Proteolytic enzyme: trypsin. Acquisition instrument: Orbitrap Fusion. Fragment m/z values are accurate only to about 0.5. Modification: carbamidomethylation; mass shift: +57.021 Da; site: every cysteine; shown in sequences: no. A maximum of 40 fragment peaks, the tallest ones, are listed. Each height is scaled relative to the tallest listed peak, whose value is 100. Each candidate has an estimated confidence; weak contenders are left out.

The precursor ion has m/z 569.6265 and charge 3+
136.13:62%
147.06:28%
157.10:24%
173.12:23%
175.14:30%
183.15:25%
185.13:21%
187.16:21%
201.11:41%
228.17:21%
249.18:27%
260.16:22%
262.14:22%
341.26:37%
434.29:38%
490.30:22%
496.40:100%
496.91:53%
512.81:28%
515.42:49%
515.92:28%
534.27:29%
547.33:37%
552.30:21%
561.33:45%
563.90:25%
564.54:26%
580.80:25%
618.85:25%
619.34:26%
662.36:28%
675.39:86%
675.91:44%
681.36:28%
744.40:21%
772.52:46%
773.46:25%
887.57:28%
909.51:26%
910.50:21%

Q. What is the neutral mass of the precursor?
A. 1705.858 Da, which is the difference m/z − 1.00728 multiplied by 3.

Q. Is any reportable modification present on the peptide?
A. No, nothing to report.

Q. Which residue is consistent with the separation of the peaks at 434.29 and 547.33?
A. The residue matching the gap of 113.04 is leucine or isoleucine (L/I), residue mass 113.08.

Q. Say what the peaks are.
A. [(175.14, "y1 +R"), (262.14, "y2 +S"), (434.29, "y4 +TA"), (547.33, "y5 +I"), (662.36, "y6 +D"), (618.85, "y11++"), (675.39, "y12++ +L"), (496.40, "y13+++ +H"), (772.52, "y14++ +G"), (515.42, "y14+++"), (580.80, "b10++"), (157.10, "y1-H2O"), (563.90, "p-H2O+++"), (136.13, "Imm-Y")]

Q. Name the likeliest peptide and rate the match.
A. {"YGHLRPGTYDITASR": 0.99}

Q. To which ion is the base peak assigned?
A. The m/z 496.40 peak is y13+++, meaning the last 13 residues (HLRPGTYDITASR), charge 3+.

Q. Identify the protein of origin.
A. PEP-utilising enzyme mobile domain-containing protein (Nmar_0660, A9A3C7), residues 530 to 544.

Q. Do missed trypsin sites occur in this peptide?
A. None present.